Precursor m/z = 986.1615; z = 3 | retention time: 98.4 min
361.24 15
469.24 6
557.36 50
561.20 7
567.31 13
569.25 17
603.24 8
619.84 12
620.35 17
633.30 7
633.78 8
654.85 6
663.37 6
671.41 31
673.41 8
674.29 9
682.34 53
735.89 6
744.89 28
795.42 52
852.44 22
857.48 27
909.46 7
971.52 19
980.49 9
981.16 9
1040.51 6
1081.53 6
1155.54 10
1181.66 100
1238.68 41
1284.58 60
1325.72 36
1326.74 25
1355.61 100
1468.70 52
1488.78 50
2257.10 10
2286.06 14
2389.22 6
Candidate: DPGGELLLGGMDEALYSGPINWNPVTLK (prob. 80%) / DPGGELLIGGMDEALYSGPINWNPVTLK (prob. 15%)
Measured neutral mass: 2955.463 Da
Peak assignments (top candidate):
361.24 → y3
557.36 → y5
567.31 → int PGGELL
569.25 → b6
619.84 → y11^2
620.35 → y11^2+i
654.85 → y12-17^2
663.37 → y12^2
671.41 → y6
682.34 → b7
735.89 → y13-18^2
744.89 → y13^2
795.42 → b8
852.44 → b9
857.48 → y7
909.46 → b10
971.52 → y8
980.49 → prec-17^3
1040.51 → b11
1081.53 → y20^2
1155.54 → b12
1181.66 → y10
1238.68 → y11
1284.58 → b13
1325.72 → y12
1355.61 → b14
1468.70 → b15
1488.78 → y13
2257.10 → y21-18
2286.06 → b22

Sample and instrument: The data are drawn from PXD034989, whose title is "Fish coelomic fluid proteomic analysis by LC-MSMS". Whole fluids stacked on NuPAGE gel and in-gel trypsin digested; HPLC fractions digested in solution. nanoLC on Aurora C18 column with 120 min (fluids) or 40 min (fractions) gradient, timsTOF Pro PASEF DDA. Proteolytic enzyme: trypsin. MS used: timsTOF Pro.